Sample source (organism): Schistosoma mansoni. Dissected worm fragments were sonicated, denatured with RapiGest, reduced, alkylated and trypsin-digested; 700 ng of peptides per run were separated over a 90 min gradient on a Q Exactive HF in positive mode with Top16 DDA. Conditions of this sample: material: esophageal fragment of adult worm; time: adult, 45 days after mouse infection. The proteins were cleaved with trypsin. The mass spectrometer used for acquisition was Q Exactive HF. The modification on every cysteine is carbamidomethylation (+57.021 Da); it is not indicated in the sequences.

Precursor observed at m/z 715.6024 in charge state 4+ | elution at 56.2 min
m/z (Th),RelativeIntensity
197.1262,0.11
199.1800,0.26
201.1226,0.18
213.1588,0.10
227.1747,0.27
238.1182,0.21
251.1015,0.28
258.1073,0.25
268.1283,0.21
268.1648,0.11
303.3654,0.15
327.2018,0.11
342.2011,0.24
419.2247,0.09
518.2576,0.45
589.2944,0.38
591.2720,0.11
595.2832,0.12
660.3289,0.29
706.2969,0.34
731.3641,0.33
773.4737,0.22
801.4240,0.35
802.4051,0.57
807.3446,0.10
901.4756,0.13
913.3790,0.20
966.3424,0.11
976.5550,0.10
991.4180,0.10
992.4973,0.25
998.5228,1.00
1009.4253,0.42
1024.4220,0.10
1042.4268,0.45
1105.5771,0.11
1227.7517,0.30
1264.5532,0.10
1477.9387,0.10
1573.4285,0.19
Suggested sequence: DLLM(+15.99)SM(+15.99)GSAAPSAVAAPTSAPVAAAAGGGAEK
Probability: 90%
PTMs: oxidation on M4 and oxidation on M6
Precursor mass error: +0.5 ppm
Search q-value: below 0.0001
Protein: Large ribosomal subunit protein P1 (G4VJS1)
Species: Schistosoma mansoni
Peak assignments:
ion	m/z
y12	998.5228
y10	802.4051
y6	518.2576
b10	1009.4253
y7	589.2944
y9	731.3641
y8	660.3289
int(LL)	227.1747
int(LL-CO)	199.1800
int(GAE)	258.1073
b3	342.2011
a2	201.1226
y11	901.4756
int(APV)	268.1648
int(PV)	197.1262
b13	1264.5532
b10-H2O	991.4180